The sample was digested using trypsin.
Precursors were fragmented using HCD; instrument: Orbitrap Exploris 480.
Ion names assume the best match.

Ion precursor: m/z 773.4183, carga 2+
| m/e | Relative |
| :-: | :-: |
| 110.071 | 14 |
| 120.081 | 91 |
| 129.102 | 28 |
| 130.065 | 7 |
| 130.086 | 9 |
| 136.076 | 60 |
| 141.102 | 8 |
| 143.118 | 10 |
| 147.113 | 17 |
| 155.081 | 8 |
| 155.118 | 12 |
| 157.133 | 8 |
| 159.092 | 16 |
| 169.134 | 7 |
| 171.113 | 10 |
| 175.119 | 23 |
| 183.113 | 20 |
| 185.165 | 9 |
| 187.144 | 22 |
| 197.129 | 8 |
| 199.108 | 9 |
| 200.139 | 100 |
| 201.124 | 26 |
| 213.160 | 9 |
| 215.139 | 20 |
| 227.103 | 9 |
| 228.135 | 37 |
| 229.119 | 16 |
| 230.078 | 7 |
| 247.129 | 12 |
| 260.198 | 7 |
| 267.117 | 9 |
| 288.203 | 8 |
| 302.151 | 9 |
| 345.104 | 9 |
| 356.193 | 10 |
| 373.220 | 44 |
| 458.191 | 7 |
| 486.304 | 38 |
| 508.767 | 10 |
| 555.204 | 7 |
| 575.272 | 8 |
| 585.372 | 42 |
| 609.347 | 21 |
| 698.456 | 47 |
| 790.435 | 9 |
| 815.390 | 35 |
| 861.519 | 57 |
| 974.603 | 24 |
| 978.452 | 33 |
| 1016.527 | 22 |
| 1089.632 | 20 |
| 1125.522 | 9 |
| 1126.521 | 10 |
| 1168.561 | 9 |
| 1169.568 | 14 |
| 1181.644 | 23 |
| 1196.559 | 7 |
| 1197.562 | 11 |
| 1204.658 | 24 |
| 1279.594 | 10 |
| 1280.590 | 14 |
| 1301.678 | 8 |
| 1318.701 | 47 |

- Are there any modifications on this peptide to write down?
  No modification to report.

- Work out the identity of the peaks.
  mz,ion
175.119,y1 +R
373.220,y3 +PT
486.304,y4 +L
585.372,y5 +V
698.456,y6 +I
861.519,y7 +Y
974.603,y8 +L
1089.632,y9 +D
1204.658,y10 +D
1318.701,y11 +N
228.135,b2 +NL
356.193,y3-NH3
1301.678,y11-NH3
555.204,b5-NH3
200.139,a2
171.113,internal-PT-CO
185.165,internal-IV-CO
199.108,internal-PT
201.124,internal-DL-CO
213.160,internal-IV
229.119,internal-DL
230.078,internal-ND
345.104,internal-NDD
458.191,internal-LNDD
136.076,immonium Y

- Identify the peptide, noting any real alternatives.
  NLNDDLYIVLPTR (prob. 0.99)

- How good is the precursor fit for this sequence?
  Computed m/z 773.4172, giving +1.4 ppm error.